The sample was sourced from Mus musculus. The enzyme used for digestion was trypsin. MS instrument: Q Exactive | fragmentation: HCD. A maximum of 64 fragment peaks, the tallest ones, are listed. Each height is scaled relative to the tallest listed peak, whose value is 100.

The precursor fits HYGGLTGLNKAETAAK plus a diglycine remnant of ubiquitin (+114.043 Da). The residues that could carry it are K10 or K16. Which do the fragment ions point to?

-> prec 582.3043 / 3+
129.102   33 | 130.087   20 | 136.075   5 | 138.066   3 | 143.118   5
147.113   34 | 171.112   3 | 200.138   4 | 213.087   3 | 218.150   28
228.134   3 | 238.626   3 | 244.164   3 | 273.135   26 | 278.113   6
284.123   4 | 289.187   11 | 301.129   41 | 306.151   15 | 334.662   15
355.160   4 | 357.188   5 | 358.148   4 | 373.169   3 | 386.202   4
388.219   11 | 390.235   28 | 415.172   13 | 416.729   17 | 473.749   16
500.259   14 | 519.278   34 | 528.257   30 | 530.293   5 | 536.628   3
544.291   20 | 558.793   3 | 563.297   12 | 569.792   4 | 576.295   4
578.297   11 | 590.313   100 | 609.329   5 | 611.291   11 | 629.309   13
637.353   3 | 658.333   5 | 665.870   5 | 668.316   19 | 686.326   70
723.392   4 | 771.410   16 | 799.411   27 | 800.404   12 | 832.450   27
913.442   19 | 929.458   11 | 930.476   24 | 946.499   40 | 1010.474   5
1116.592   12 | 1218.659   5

Looking at y1 at 147.113, y5 at 519.278 and y6 at 590.313, the match is with K10, not with K16. Position of the modification: K10. Written out: HYGGLTGLNK[+114.0429]AETAAK.

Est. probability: 0.99
Identified fragments: y6 at 590.31, b7 at 686.33, b2 at 301.13, y8 at 946.50, y5 at 519.28, y1 at 147.11, y1-H2O at 129.10, b5 at 528.26, y4 at 390.24, y2 at 218.15, y7 at 832.45, b8 at 799.41, a2 at 273.14, y1-NH3 at 130.09, b9 at 913.44, b7-H2O at 668.32, y7++ at 416.73, a8 at 771.41, y8++ at 473.75, b7-H2O++ at 334.66, b6-H2O++ at 306.15, a5 at 500.26, b6 at 629.31, b4 at 415.17, y10 at 1116.59, y3 at 289.19, y8-NH3 at 929.46, b10++ at 578.30, b6-H2O at 611.29, int YGG at 278.11, imm. Y at 136.08, y11++ at 609.33, int NK[+114.0429] at 357.19, a7 at 658.33, y9++ at 530.29, int GL-CO at 143.12, y12++ at 665.87, precursor-H2O+++ at 576.30, int TGLN at 386.20, b3 at 358.15, b10-NH3++ at 569.79, y2-H2O at 200.14, int AETA at 373.17, int LN at 228.13, int GL at 171.11